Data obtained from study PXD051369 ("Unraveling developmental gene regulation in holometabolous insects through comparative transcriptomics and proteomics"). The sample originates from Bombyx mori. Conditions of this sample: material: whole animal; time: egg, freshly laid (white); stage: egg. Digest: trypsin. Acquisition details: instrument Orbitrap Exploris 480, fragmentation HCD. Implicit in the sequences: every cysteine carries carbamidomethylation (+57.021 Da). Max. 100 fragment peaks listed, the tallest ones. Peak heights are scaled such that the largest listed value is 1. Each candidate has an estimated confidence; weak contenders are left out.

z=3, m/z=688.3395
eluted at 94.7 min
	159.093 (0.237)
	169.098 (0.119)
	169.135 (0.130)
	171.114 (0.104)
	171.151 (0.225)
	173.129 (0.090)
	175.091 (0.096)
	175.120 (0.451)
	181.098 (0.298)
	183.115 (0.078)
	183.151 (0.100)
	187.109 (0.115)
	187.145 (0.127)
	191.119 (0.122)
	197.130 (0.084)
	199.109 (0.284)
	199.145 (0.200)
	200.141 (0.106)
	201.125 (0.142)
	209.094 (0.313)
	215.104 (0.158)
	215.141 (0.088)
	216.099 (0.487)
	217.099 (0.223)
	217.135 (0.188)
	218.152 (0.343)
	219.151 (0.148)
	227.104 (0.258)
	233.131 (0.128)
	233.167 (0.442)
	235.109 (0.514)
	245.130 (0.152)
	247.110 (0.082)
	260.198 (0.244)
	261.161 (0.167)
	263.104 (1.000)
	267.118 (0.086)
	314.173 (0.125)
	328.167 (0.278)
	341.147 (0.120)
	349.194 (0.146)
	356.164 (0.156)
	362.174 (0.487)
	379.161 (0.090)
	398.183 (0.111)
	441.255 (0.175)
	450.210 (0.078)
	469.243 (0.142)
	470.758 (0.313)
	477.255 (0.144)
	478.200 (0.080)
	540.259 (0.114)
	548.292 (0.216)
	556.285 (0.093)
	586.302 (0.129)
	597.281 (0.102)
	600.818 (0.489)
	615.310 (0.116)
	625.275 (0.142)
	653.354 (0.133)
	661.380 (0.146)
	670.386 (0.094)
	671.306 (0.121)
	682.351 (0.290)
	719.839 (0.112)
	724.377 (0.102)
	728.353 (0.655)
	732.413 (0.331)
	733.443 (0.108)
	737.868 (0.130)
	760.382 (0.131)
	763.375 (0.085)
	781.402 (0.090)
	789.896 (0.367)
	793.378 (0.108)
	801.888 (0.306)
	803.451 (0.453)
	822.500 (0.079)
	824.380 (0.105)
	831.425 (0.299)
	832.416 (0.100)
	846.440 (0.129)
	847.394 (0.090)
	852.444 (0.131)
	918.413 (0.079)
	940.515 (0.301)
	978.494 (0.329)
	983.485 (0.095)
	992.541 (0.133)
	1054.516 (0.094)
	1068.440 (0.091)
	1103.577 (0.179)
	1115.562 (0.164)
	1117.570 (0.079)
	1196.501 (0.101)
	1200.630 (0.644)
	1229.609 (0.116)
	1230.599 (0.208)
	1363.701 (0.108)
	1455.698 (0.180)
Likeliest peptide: FDVVFPENHFANEEQLK
Match confidence: secure, 99%
Modified residues: none
Theoretical neutral mass: 2061.9796 Da
Error: +8.3 ppm
Matched intensity: 27%
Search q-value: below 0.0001
Species: Bombyx mori
Neutral mass: 2061.997 Da
Peak annotations: 260.198 [y2], 760.382 [y6], 831.425 [y7], 978.494 [y8], 1115.562 [y9], 1229.609 [y10], 615.310 [y10^2], 1455.698 [y12], 728.353 [y12^2], 801.888 [y13^2], 263.104 [b2], 362.174 [b3], 671.306 [y11-17^2], 719.839 [y12-17^2], 793.378 [y13-17^2], 235.109 [a2], 314.173 [internal-DVV], 341.147 [internal-PEN], 625.275 [internal-PENHF]